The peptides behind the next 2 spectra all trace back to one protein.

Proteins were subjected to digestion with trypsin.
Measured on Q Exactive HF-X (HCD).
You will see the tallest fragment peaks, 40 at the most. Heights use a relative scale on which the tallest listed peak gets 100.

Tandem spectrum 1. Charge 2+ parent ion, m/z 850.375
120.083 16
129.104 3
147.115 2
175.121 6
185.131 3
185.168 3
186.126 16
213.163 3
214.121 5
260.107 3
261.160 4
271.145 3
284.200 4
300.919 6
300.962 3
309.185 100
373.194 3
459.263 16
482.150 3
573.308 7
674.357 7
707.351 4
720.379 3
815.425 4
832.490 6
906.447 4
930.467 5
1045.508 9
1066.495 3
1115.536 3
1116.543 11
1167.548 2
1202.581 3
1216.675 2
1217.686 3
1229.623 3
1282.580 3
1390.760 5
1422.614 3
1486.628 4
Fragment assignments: {"immonium F": 120.083, "y1-H2O": 129.104, "y1": 147.115, "a2": 186.126, "b2": 214.121, "y2": 261.160, "b3": 271.145, "y4": 459.263, "y5": 573.308, "y6": 720.379, "y8": 1066.495, "y9": 1167.548, "y10": 1282.580, "y12": 1486.628}
Top candidate: NVGM[Oxidation]DTC[Carbamidomethyl]WFNPTNK 0.99

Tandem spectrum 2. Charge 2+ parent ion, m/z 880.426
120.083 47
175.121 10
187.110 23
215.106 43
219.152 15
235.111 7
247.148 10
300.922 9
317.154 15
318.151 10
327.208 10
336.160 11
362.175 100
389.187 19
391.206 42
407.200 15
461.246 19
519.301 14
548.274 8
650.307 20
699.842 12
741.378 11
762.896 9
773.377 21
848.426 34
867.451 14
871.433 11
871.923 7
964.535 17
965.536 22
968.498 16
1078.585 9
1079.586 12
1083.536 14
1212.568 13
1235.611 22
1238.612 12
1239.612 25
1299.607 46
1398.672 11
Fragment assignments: {"immonium F": 120.083, "a2": 187.110, "b2": 215.106, "int. VF-CO": 219.152, "int. VF": 247.148, "y3-CH4SO": 327.208, "b3": 362.175, "y3": 391.206, "b4": 461.246, "y4": 519.301, "b5": 548.274, "y11 2+": 650.307, "y12 2+": 699.842, "y13-CH4SO 2+": 741.378, "y13 2+": 773.377, "parent-CH4SO 2+": 848.426, "y7": 867.451, "y8": 968.498, "y9": 1083.536, "y10": 1212.568, "y11-CH4SO": 1235.611, "y11": 1299.607, "y12": 1398.672}
Top candidate: DVFVSEDTGYQKPM[Oxidation]K 0.99
Likely interfering peptide: AYTAIC[Carbamidomethyl]NPTVNSYKR, charge 2, m/z 879.45; its peaks: y1 175.121, b2 235.111, b3 336.160, b4 407.200, y8 964.535, y9 1078.585, y10 1238.612

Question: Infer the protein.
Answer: YjjG family noncanonical pyrimidine nucleotidase (RAK27_01575, A0AAW9JPT9, Carnobacterium maltaromaticum).

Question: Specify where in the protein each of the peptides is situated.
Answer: DVFVSEDTGYQKPMK (144-158), NVGMDTCWFNPTNK (192-205).

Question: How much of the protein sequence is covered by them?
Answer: 29 of 228 residues (13%).